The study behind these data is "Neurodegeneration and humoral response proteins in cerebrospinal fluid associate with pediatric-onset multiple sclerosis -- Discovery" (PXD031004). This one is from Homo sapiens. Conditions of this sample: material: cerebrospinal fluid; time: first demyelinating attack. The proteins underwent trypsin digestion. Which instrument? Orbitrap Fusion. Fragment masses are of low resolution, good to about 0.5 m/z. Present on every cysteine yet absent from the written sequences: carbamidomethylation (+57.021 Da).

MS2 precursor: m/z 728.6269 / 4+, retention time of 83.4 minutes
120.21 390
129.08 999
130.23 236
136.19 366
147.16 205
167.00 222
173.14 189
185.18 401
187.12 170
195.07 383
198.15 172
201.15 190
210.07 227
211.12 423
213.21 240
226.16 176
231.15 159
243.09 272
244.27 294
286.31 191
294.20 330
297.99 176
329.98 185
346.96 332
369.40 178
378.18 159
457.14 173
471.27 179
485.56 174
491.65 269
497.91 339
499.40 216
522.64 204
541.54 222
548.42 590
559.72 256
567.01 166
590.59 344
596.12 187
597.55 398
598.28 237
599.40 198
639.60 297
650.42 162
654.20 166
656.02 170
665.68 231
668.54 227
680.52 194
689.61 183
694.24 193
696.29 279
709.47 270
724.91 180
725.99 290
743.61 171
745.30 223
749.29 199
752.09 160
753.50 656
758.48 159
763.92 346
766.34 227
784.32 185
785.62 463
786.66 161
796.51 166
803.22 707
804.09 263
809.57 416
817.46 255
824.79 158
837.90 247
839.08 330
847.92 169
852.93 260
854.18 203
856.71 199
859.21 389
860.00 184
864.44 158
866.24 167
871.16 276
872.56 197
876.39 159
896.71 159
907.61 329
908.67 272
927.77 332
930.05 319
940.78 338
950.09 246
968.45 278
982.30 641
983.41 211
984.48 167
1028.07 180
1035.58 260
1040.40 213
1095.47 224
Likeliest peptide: TPHAEDMAELVIVGGKDIQGSLQDIFK (99%)
Elemental formula: C128H207N33O42S
Mass error: -0.4 ppm
Bond coverage: 10 of 26
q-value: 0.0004
Protein: Cadherin-13 (CDH13, P55290)
Annotated peaks: 147.16 -> y1, 294.20 -> y2, 650.42 -> y5, 907.61 -> y8, 1035.58 -> y9, 724.91 -> y13++, 753.50 -> y14++, 803.22 -> y15++, 982.30 -> b9, 1095.47 -> b10, 548.42 -> b10++, 129.08 -> y1-H2O, 120.21 -> imm(F), 983.41 -> b9 isotope